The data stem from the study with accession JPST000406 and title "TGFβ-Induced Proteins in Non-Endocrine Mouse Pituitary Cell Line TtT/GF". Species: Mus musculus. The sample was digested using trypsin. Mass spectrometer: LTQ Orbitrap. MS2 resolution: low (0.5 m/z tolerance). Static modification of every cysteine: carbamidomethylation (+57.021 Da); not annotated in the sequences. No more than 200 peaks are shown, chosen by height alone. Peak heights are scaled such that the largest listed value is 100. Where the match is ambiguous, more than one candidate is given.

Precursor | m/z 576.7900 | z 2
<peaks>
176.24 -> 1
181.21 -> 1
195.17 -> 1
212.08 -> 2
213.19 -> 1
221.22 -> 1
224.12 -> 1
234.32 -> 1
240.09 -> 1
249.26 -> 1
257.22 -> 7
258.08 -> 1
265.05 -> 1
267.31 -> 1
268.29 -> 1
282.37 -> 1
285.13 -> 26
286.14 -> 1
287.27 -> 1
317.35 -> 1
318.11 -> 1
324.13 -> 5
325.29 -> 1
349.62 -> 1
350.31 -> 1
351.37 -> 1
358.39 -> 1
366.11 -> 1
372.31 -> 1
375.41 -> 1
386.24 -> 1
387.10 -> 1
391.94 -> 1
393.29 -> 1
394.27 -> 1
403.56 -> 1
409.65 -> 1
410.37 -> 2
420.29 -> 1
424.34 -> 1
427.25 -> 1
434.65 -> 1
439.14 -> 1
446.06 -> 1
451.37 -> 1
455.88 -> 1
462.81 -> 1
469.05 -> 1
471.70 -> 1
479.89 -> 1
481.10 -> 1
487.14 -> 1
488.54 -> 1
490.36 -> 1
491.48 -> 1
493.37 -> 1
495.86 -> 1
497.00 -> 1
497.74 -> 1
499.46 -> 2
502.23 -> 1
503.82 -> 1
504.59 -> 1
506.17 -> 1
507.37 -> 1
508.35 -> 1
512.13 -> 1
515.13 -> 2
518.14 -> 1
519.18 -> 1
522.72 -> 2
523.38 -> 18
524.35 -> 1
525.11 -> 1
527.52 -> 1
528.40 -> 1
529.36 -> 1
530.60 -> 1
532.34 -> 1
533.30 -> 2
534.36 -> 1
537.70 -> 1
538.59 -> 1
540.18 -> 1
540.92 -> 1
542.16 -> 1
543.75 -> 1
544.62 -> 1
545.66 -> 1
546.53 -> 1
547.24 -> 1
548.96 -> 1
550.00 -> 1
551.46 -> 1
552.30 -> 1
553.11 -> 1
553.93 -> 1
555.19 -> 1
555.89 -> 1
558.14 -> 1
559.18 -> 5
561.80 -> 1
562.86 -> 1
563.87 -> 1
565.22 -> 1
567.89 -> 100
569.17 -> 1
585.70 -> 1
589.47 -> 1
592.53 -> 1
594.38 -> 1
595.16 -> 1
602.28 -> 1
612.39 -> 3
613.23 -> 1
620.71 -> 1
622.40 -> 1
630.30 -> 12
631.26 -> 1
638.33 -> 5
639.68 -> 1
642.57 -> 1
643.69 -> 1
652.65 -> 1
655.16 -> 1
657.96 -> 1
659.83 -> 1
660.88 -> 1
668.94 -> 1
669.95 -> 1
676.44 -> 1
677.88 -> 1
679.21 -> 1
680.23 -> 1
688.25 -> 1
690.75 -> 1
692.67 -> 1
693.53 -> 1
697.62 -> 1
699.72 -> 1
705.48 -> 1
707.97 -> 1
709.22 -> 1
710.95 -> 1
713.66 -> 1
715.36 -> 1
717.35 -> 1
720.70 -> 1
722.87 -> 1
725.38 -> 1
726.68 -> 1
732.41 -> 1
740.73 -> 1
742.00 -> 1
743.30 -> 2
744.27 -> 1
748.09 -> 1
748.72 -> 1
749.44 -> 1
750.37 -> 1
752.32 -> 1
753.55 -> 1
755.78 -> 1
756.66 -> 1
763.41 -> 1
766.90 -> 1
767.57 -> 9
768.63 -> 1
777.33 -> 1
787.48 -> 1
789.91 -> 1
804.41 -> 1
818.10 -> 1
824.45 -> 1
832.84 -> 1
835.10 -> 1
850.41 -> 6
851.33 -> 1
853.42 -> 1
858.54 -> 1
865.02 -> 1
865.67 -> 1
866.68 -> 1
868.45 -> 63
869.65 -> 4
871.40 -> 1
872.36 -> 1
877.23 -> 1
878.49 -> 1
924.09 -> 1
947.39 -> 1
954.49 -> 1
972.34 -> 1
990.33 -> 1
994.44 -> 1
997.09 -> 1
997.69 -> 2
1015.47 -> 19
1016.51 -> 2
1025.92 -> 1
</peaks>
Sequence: HFTEDIQTR(+6)
Est. probability: 99%
Molecular formula: C43[13C]6H75N15O17 | Matched intensity: 77% | Backbone bonds with an ion: 6 of 8 | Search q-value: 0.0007 | Precursor neutral mass: 1151.565 Da | Residues whose order the peaks leave open: Q7-R9
Explained peaks: a2 = 257.22, b2 = 285.13, y8-H2O^2 = 499.46, y4 = 523.38, y4 isotope = 524.35, precursor-H2O^2 = 567.89, b5-H2O = 612.39, b5-H2O isotope = 613.23, b5 = 630.30, b5 isotope = 631.26, y5 = 638.33, b6 = 743.30, b6 isotope = 744.27, y6 = 767.57, y6 isotope = 768.63, y7-H2O = 850.41, y7-H2O isotope = 851.33, y7 = 868.45, y8 = 1015.47, y8 isotope = 1016.51